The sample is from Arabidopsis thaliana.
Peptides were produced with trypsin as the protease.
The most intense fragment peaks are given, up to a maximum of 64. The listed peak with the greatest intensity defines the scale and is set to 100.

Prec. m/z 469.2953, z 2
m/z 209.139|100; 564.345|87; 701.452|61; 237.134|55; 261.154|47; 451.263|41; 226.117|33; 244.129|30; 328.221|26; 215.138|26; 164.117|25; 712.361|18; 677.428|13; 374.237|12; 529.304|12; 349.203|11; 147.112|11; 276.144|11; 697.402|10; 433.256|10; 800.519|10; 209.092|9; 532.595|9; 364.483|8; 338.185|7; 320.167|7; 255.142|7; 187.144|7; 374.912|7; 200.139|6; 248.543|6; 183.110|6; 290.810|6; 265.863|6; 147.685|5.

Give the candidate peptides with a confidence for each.
HVTLLINK (secure)

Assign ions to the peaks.
147.11	y1
261.15	y2
374.24	y3
701.45	y6
800.52	y7
237.13	b2
338.19	b3
451.26	b4
564.35	b5
677.43	b6
244.13	y2-NH3
320.17	b3-H2O
433.26	b4-H2O
209.14	a2
187.14	int TL-CO
215.14	int TL
328.22	int TLL

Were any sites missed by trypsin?
Missed cleavages: none.